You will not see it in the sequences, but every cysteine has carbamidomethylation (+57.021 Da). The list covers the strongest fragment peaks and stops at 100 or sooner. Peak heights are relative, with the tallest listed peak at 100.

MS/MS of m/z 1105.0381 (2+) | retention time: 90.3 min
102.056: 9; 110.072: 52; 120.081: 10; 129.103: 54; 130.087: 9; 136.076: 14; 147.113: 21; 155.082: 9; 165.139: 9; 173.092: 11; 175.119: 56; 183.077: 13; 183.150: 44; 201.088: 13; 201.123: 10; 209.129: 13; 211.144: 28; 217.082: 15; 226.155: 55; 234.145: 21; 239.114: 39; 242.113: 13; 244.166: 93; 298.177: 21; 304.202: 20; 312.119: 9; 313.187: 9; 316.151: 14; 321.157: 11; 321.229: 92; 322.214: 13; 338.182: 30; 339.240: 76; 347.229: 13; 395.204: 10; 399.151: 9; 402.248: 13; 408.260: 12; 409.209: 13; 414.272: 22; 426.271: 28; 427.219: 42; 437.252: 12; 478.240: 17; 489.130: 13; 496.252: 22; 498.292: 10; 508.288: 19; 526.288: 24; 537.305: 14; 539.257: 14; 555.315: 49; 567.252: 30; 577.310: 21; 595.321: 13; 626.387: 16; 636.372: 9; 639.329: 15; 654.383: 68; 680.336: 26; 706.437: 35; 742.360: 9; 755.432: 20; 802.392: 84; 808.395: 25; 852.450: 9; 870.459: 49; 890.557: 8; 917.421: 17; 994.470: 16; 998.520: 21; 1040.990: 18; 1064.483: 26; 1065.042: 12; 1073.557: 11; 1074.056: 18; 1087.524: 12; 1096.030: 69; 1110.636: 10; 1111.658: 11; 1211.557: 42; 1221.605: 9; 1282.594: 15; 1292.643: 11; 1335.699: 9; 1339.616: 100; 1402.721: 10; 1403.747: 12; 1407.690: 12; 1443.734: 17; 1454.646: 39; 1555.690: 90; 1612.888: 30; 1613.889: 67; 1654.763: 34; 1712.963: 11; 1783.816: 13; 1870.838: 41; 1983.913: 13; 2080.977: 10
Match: KPISEVTDGAFFDYMAVYR, probability 99%
PTMs: none
Elemental formula: C102H149N23O30S
Monoisotopic mass: 2208.0561 Da
Backbone bonds with an ion: 18 of 18
Protein match: F-box only protein 4 (FBXO4, Q9UKT5)
Observed mass: 2208.062 Da
Identified fragments: y1 (175.119), y2 (338.182), y3 (437.252), y4 (508.288), y5 (639.329), y6 (802.392), y7 (917.421), y8 (1064.483), y9 (1211.557), y10 (1282.594), y11 (1339.616), y12 (1454.646), y13 (1555.690), y14 (1654.763), y15 (1783.816), y16 (1870.838), y17 (1983.913), y18 (2080.977), y18^2 (1040.990), b2 (226.155), b3 (339.240), b4 (426.271), b5 (555.315), b6 (654.383), b7 (755.432), b8 (870.459), b10 (998.520), b12 (1292.643), b13 (1407.690), y2-NH3 (321.157), b2-NH3 (209.129), b3-H2O (321.229), b3-NH3 (322.214), b4-H2O (408.260), b5-H2O (537.305), b6-H2O (636.372), b8-H2O (852.450), a6 (626.387), precursor-H2O^2 (1096.030), internal-PI-CO (183.150), internal-IS (201.123), internal-PI (211.144), internal-SE (217.082), internal-PIS (298.177), internal-SEV (316.151), internal-PISE (427.219), internal-PISEV (526.288), Imm-E (102.056), Imm-F (120.081), Imm-Y (136.076)
Another precursor seems to contribute: HTDNVIQWLNAM(+15.99)DEIGLPK/2 at m/z 1105.55, with y1 (147.113), b2 (239.114), y2 (244.166), y4 (414.272), b5 (567.252), b6 (680.336), b7 (808.395), b8 (994.470), b10 (1221.605)

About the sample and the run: Origin (species): Homo sapiens. Recorded for this sample: material: bladder tissue; method: LC-MS/MS, Q Exactive HF. The digest was prepared with trypsin. Precursors were fragmented using HCD.